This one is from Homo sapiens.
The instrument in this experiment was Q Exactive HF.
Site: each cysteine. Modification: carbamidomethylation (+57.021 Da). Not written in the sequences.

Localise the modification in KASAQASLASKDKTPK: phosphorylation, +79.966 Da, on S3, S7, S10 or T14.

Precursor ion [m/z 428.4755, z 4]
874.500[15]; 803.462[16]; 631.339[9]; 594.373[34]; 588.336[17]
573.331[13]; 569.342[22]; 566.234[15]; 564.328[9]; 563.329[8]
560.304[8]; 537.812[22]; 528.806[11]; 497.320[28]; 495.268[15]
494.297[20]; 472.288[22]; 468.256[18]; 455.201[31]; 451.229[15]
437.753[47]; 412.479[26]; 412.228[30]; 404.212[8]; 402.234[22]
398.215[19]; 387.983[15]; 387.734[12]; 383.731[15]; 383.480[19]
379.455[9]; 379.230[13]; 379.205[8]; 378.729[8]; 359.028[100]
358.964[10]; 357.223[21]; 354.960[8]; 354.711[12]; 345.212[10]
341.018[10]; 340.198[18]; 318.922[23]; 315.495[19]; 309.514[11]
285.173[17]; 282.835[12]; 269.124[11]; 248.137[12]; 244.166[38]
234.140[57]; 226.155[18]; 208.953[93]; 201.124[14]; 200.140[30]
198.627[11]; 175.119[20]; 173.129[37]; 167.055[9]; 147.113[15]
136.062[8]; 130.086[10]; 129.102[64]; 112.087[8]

The evidence from y10++ at 537.812, b5+ at 566.234 and y11++ at 573.331 fits S3 and not S7. Evidence: y7++ at 402.234, y8++ at 437.753 and y10++ at 537.812. Fits S3. Does not fit S10. Placement on S3 fits y7++ at 402.234, y8++ at 437.753 and y10++ at 537.812; placement on T14 does not. Modified at S3: KAS[+79.9663]AQASLASKDKTPK.

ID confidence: almost certain, 98%
Identified fragments:
147.113: y1+
244.166: y2+
345.212: y3+
588.336: y5+
803.462: y7+
402.234: y7++
874.500: y8+
437.753: y8++
494.297: y9++
537.812: y10++
573.331: y11++
200.140: b2+
566.234: b5+
129.102: y1-H2O+
130.086: y1-NH3+
226.155: y2-H2O+
528.806: y10-H2O++
564.328: y11-H2O++
340.198: b4-H3PO4+
468.256: b5-H3PO4+